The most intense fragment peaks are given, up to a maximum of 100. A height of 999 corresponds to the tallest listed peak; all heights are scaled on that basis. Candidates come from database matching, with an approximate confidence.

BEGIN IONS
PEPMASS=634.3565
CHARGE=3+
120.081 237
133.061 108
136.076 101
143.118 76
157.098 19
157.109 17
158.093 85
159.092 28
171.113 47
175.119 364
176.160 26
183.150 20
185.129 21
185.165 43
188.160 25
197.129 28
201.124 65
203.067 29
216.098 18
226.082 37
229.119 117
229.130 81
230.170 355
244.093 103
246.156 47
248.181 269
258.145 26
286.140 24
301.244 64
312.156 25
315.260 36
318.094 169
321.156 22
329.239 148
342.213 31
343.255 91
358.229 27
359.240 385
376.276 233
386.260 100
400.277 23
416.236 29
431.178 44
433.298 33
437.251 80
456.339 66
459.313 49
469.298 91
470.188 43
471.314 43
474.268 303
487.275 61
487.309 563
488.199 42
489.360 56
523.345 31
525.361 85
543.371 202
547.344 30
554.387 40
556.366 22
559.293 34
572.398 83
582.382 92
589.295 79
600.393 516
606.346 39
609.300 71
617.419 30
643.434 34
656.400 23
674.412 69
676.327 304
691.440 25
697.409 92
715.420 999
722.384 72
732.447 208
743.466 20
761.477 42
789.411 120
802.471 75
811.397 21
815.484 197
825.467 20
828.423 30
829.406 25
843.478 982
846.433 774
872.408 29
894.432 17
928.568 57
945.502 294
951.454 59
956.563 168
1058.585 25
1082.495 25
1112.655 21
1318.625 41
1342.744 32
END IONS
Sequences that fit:
1. [TMT6plex]-VGTLDQLVGLSDDLAR, confident, 99%
Elemental formula: C79[13C]4H142N21[15N]O28
Precursor mass error: +0.4 ppm
Matched intensity: 72%
Cleavages seen: 15 of 15
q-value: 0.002
Peaks accounted for: 143.118 [GL-CO internal], 157.098 [VG internal], 157.109 [y1-H2O], 158.093 [y1-NH3], 171.113 [GL internal], 175.119 [y1], 185.129 [LA internal], 201.124 [LS internal], 203.067 [SD internal], 216.098 [DQ-CO internal], 229.119 [LD internal], 229.130 [y2-NH3], 230.170 [cleaved tag], 244.093 [DQ internal], 246.156 [y2], 258.145 [GLS internal], 301.244 [a1], 318.094 [SDD internal], 329.239 [b1], 342.213 [y3-NH3], 359.240 [y3], 386.260 [b2], 431.178 [LSDD internal], 459.313 [a3], 469.298 [b3-H2O], 474.268 [y4], 487.309 [b3], 572.398 [a4], 582.382 [b4-H2O], 589.295 [y5], 600.393 [b4], 676.327 [y6], 697.409 [b5-H2O], 715.420 [b5], 789.411 [y7], 815.484 [a6], 825.467 [b6-H2O], 828.423 [y8-H2O], 829.406 [y8-NH3], 843.478 [b6], 846.433 [y8], 928.568 [a7], 945.502 [y9], 956.563 [b7], 1058.585 [y10], 1112.655 [b9]

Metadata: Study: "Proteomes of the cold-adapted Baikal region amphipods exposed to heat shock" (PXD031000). Sample conditions: organism: Eulimnogammarus cyaneus; material: whole body; mixed conditions: heat shock (24.6 °C, 24 h), control 6 °C before and after exposition, pooled reference. Digestion enzyme: trypsin. Recorded on Q Exactive. Fragment peaks have been charge-reduced to 1+ wherever their charge could be determined.